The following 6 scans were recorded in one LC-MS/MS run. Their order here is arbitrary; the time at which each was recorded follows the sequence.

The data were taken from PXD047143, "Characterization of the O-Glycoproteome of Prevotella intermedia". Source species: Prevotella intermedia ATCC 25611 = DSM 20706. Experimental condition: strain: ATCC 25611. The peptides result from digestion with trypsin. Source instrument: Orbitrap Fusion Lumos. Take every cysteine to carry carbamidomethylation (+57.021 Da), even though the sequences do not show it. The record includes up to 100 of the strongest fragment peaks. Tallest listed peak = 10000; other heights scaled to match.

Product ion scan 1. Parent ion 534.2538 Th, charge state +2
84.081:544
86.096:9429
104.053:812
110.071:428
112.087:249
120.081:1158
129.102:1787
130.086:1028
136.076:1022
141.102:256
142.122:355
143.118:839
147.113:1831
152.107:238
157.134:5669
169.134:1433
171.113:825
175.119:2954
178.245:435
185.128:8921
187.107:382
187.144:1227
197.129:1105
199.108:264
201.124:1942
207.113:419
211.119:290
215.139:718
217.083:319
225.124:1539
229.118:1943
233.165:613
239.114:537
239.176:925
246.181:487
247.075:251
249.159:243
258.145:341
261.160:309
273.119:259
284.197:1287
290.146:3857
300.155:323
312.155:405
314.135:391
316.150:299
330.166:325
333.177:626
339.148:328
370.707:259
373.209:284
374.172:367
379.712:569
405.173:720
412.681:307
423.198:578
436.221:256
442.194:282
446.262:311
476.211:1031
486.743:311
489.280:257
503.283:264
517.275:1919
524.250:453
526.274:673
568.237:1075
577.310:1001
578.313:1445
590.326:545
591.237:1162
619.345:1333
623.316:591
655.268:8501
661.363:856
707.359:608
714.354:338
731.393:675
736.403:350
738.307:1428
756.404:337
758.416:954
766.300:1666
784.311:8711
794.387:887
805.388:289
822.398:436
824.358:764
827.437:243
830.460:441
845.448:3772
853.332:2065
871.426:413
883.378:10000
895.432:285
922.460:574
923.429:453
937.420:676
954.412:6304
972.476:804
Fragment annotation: 883.38 (y7) | 86.10 (imm L/I) | 185.13 (b2) | 784.31 (y6) | 655.27 (y5) | 954.41 (y8) | 157.13 (a2) | 290.15 (y2) | 175.12 (y1) | 229.12 (VE internal) | 201.12 (VE-CO internal) | 766.30 (y6-H2O) | 284.20 (b3) | 568.24 (y4) | 136.08 (imm Y) | 143.12 (AV-CO internal) | 171.11 (AV internal) | 405.17 (y3) | 300.16 (AVE internal) | 217.08 (ES internal) | 316.15 (VES internal) | 442.19 (y7++) | 273.12 (y2-NH3) | 112.09 (imm R-NH3)
Top candidate: IAVESYDDR
Confidence: high
Close rivals: none in contention
RT: 25.2 min

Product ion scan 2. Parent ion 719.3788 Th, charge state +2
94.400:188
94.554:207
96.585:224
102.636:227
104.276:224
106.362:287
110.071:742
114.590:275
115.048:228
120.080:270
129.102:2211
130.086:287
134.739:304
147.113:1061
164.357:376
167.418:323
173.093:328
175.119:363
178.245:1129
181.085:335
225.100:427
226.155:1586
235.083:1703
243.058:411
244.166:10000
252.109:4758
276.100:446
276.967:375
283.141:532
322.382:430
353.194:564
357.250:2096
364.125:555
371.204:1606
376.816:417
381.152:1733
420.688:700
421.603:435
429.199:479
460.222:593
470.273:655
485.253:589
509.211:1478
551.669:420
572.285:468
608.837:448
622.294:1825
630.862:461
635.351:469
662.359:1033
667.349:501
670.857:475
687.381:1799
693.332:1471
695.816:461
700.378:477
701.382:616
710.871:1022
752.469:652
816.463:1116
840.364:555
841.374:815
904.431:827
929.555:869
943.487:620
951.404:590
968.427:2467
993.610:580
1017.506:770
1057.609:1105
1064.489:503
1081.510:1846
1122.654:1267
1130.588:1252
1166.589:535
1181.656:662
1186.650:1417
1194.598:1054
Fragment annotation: 244.17 (y2) | 252.11 (b2) | 968.43 (b8) | 129.10 (y1-H2O) | 357.25 (y3) | 1081.51 (b9) | 622.29 (b5) | 687.38 (p-CH4SO++) | 381.15 (b3) | 235.08 (b2-NH3) | 226.16 (y2-H2O) | 509.21 (b4) | 693.33 (b6) | 1186.65 (y10) | 1122.65 (y10-CH4SO) | 816.46 (y7) | 1057.61 (y9) | 147.11 (y1) | 1194.60 (b10) | 662.36 (y11++) | 710.87 (p-NH3++) | 929.56 (y8) | 904.43 (b8-CH4SO) | 1017.51 (b9-CH4SO) | 110.07 (imm H) | 420.69 (b7++) | 752.47 (y7-CH4SO) | 460.22 (QIAM[+15.9949] internal) | 951.40 (b8-NH3) | 993.61 (y9-CH4SO) | 840.36 (b7) | 364.13 (b3-NH3) | 1064.49 (b9-NH3) | 276.10 (M[+15.9949]Q internal) | 130.09 (y1-NH3)
Top candidate: NHEQIAM[+15.9949]QILPK
Confidence: high
Close rivals: none in contention
RT: 27.3 min

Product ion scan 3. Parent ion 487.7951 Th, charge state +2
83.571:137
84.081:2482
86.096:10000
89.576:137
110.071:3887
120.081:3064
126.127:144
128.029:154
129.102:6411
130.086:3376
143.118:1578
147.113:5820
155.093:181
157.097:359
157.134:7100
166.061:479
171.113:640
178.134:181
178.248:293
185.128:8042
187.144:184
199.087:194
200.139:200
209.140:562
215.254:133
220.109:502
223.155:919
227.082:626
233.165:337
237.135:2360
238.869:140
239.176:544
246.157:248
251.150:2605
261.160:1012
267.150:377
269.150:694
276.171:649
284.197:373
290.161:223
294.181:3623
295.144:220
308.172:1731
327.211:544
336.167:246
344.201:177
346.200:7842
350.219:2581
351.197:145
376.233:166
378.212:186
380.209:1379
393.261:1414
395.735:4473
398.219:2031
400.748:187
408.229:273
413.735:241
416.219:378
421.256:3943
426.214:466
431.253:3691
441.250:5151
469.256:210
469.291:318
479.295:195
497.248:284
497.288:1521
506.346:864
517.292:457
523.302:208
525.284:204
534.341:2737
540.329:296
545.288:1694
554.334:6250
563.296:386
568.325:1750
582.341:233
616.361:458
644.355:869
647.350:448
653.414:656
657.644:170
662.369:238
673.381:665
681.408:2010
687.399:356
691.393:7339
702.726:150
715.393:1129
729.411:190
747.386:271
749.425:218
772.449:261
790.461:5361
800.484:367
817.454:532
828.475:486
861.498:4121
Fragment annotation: 86.10 (imm L/I) | 185.13 (b2) | 346.20 (y5++) | 691.39 (y5) | 157.13 (a2) | 129.10 (y1-H2O) | 554.33 (y4) | 147.11 (y1) | 790.46 (y6) | 441.25 (y3) | 395.74 (y6++) | 861.50 (y7) | 421.26 (b4) | 110.07 (imm H) | 431.25 (y7++) | 294.18 (y2) | 130.09 (y1-NH3) | 120.08 (imm F) | 534.34 (b5) | 251.15 (HL internal) | 350.22 (VHL internal) | 84.08 (imm K-NH3) | 237.14 (VH internal) | 398.22 (HLF internal) | 681.41 (b6) | 308.17 (AVH internal) | 545.29 (HLFF internal) | 143.12 (AV-CO internal) | 497.29 (VHLF internal) | 393.26 (a4) | 261.16 (LF internal) | 223.16 (HL-CO internal) | 506.35 (a5) | 653.41 (a6) | 276.17 (y2-H2O) | 171.11 (AV internal) | 209.14 (VH-CO internal) | 828.48 (b7) | 267.15 (FF-CO internal) | 284.20 (b3) | 800.48 (a7) | 233.17 (LF-CO internal) | 408.23 (LFF internal) | 295.14 (FF internal)
Top candidate: LAVHLFFK
Confidence: high
Close rivals: none in contention
RT: 36.8 min

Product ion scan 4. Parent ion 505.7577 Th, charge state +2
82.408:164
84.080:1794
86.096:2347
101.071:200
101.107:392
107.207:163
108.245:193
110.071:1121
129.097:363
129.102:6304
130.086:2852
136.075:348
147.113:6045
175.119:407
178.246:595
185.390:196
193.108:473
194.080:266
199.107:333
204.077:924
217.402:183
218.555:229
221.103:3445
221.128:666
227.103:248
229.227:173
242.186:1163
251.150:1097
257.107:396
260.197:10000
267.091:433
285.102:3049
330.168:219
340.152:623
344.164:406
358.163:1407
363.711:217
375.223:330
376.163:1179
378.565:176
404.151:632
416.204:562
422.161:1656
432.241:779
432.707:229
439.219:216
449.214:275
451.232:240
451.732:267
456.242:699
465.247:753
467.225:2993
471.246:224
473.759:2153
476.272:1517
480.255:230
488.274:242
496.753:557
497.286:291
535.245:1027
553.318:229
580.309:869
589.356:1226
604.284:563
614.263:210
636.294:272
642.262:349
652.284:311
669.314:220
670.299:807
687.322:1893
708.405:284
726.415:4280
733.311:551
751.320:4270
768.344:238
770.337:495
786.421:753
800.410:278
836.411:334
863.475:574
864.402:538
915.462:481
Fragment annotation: 260.20 (y2) | 129.10 (y1-H2O) | 147.11 (y1) | 726.42 (y6) | 751.32 (b6) | 221.10 (b2-CH4SO) | 285.10 (b2) | 467.23 (HLTD internal) | 130.09 (y1-NH3) | 86.10 (imm L/I) | 473.76 (p-CH4SO++) | 687.32 (b6-CH4SO) | 84.08 (imm K-NH3) | 422.16 (b3) | 476.27 (y4) | 358.16 (b3-CH4SO) | 589.36 (y5) | 376.16 (b6++) | 242.19 (y2-H2O) | 110.07 (imm H) | 251.15 (HL internal) | 535.25 (b4) | 432.24 (y7++) | 404.15 (b3-H2O) | 863.48 (y7) | 496.75 (p-H2O++) | 733.31 (b6-H2O) | 864.40 (b7) | 267.09 (b2-H2O) | 257.11 (a2) | 101.11 (imm K) | 836.41 (a7) | 375.22 (y3) | 708.41 (y6-H2O) | 800.41 (b7-CH4SO) | 636.29 (b5) | 432.71 (b7++) | 471.25 (b4-CH4SO) | 330.17 (LTD internal) | 363.71 (y6++)
Top candidate: M[+15.9949]HHLTDLK
Confidence: high
Close rivals: none in contention
RT: 21.0 min

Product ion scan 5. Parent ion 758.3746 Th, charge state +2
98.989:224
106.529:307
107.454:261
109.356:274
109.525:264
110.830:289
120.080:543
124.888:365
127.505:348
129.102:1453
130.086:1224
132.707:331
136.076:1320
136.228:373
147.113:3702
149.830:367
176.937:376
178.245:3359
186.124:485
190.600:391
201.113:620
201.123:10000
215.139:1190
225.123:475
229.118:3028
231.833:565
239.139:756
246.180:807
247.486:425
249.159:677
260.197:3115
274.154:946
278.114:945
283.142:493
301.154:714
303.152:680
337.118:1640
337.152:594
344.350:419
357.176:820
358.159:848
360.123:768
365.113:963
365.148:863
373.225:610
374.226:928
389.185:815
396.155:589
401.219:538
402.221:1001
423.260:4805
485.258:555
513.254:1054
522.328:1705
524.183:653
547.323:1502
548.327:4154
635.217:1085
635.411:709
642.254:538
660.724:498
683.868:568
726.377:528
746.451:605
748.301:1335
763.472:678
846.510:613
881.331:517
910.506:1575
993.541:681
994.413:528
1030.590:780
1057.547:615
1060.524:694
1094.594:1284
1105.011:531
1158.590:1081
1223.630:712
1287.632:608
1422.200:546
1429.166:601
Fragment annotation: 201.12 (a2) | 423.26 (y3) | 147.11 (y1) | 260.20 (y2) | 229.12 (b2) | 522.33 (y4) | 910.51 (y7) | 129.10 (y1-H2O) | 136.08 (imm Y) | 1094.59 (y9-CH4SO) | 130.09 (y1-NH3) | 1158.59 (y9) | 358.16 (b3) | 389.19 (M[+15.9949]QL internal) | 1223.63 (y10-CH4SO) | 635.41 (y5) | 993.54 (y8-CH4SO) | 763.47 (y6) | 524.18 (TM[+15.9949]M[+15.9949]Q internal) | 1057.55 (y8) | 846.51 (y7-CH4SO) | 1287.63 (y10) | 746.45 (y6-NH3) | 726.38 (p-CH4SO++) | 994.41 (b8) | 881.33 (b7)
Top candidate: DIETM[+15.9949]M[+15.9949]QLVYLK
Confidence: high
Close rivals: none in contention
RT: 41.0 min

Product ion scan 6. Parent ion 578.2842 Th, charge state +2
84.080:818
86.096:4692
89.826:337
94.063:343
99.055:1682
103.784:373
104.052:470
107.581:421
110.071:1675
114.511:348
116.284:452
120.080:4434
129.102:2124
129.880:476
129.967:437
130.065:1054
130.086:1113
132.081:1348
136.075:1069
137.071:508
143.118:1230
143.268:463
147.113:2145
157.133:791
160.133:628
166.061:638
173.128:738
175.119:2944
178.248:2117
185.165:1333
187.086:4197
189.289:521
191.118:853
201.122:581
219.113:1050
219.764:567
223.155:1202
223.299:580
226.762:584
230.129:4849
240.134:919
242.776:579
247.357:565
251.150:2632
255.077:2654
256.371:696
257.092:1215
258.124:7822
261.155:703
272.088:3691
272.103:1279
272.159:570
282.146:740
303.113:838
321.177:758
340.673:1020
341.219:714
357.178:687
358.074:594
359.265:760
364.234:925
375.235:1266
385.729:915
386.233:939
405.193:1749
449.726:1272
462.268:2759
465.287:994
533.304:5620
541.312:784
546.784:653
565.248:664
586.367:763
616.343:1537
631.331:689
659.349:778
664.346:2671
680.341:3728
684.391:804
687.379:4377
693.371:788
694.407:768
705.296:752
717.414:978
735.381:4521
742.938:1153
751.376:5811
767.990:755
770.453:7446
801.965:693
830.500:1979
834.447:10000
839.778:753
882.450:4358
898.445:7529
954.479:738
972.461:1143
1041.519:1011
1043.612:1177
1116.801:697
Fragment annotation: 834.45 (y8-CH4SO) | 258.12 (b2) | 898.45 (y8) | 751.38 (y7) | 533.30 (y5) | 230.13 (a2) | 120.08 (imm F) | 687.38 (y7-CH4SO) | 680.34 (y6) | 175.12 (y1) | 462.27 (y4) | 405.19 (b3) | 616.34 (y6-CH4SO) | 449.73 (y8++) | 375.24 (y3) | 340.67 (y6++) | 104.05 (imm M)
Top candidate: AWFAM[+15.9949]ASTVR
Confidence: high
Close rivals: none in contention
RT: 39.4 min